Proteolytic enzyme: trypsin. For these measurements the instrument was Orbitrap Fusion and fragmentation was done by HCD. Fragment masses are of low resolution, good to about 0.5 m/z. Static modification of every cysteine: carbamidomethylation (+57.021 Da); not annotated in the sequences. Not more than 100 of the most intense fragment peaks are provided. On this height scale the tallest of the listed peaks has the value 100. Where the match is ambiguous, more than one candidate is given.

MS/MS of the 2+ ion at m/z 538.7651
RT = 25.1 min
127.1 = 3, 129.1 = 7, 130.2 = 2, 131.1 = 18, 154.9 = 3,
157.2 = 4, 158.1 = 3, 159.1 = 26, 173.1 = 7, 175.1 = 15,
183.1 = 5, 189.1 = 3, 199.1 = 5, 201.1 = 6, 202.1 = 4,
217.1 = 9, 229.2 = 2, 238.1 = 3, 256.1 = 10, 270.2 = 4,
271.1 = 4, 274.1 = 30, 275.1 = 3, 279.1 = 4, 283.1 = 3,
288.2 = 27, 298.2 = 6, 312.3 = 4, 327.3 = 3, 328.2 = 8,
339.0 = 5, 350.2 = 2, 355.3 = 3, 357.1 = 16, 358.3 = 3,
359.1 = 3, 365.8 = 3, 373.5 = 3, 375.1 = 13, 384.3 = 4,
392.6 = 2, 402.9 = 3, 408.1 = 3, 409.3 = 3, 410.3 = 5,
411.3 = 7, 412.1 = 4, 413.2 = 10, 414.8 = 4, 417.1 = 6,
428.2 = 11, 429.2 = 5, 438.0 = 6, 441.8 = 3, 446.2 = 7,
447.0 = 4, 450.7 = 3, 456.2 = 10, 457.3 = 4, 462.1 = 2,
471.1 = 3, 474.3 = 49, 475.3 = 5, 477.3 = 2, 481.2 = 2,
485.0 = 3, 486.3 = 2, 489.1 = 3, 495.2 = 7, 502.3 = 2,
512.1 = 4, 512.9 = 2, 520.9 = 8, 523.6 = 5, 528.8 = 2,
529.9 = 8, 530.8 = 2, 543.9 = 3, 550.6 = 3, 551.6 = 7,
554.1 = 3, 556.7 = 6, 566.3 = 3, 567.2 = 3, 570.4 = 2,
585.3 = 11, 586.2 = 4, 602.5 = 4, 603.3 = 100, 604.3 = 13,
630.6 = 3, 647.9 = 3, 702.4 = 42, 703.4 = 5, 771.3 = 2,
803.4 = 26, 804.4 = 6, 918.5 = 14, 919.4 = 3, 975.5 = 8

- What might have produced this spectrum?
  {"TGDTVEGEIR": "almost certain"}

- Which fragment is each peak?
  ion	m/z
a2	131.1
b2	159.1
y1	175.1
b3-H2O	256.1
y2-H2O	270.2
b3	274.1
y2	288.2
b4-H2O	357.1
b4-H2O 13C	358.3
b4	375.1
b5-H2O	456.2
y4	474.3
y4 13C	475.3
prec-H2O^2	529.9
b6-H2O or y5-H2O	585.3
y5	603.3
y5 13C	604.3
y6	702.4
y6 13C	703.4
y7	803.4
y7 13C	804.4
y8	918.5
y8 13C	919.4
y9	975.5

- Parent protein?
  Transcription termination factor Rho (rho, A0A147IUQ9, Sphingomonas sanguinis), residues 93 to 102; number of other genes with the same peptide: 1.

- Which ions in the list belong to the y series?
  y1, y2, y4, y5, y6, y7, y8 and y9.

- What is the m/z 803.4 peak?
  m/z: 803.4 | Ion: y7 | Description: the last 7 residues (TVEGEIR), charge 1+

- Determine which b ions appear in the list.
  b2, b3 and b4.